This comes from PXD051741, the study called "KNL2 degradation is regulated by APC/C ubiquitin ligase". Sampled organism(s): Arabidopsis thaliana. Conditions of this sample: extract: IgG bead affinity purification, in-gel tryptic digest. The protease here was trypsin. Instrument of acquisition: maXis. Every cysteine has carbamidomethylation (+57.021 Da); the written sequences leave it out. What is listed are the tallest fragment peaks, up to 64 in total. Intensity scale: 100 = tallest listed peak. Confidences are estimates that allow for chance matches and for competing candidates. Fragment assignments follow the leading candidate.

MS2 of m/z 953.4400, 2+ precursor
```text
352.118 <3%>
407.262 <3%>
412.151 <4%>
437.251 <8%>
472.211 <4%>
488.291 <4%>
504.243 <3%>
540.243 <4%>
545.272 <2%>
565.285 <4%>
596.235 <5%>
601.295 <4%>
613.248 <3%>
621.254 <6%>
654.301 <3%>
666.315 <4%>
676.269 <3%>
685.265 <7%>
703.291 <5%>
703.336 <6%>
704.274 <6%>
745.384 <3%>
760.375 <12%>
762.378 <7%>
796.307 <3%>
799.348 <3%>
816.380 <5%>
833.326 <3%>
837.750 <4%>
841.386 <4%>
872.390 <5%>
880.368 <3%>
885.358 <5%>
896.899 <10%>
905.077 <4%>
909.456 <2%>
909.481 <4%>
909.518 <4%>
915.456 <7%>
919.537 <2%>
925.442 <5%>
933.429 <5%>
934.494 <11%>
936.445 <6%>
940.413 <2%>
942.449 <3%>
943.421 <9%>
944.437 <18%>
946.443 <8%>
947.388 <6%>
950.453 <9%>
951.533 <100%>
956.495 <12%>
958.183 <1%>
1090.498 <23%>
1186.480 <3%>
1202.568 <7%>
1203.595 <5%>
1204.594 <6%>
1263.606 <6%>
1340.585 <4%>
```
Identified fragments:
437.25  y3
760.38  y6
946.44  y7
1090.50  y9
1203.60  y10
703.34  y12(2+)
896.90  y16(2+)
703.29  b7
816.38  b8
1340.59  b13
799.35  b8-NH3
944.44  prec-H2O(2+)
1204.59  y10 13C
Assignment: LNGSESDIGSWGHEYVR
Confidence: secure
Modifications: none; Error: +0.1 ppm; Matched intensity: 26%; Bond coverage: 8 of 16; Order taken from the database: N2-E5, S6-D7, G9-S10, G12-H13, Y15-R17